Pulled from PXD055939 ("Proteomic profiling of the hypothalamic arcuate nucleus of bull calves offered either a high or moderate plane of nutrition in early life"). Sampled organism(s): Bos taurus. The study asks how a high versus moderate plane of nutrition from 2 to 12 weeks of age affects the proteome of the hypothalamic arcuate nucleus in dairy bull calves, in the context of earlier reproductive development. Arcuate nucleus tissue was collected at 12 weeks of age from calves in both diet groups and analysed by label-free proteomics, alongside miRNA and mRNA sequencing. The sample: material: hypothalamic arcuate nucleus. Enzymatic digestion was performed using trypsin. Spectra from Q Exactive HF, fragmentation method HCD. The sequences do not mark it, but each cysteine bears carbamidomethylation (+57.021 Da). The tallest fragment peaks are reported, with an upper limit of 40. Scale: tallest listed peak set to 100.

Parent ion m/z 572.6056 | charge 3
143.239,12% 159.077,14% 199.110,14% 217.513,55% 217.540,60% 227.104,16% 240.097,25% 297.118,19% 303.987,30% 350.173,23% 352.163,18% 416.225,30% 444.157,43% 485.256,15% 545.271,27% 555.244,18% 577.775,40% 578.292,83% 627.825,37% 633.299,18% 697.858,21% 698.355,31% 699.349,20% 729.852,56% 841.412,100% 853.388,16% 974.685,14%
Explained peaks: y4+ 416.225; y8+ 841.412; y9++ 485.256; y11++ 578.292; y12++ 627.825; y14++ 729.852; y14-CH4SO++ 697.858; b2-H2O+ 240.097; b3-H2O+ 297.118; b4-H2O+ 444.157; PE internal 227.104; y14-CH4SO++ M+1 698.355
Leading candidate: EQGM(ox)VGEKPEAQGPSR (very likely, 90%)
Formula: C69H114N22O27S | Matched intensity: 56% | Bond coverage: 6 of 15 | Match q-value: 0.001 | Measured neutral mass: 1714.795 Da | Residues the ladder does not order: E1-Q2, G3-M4, G6-E7, P9-Q12, G13-R16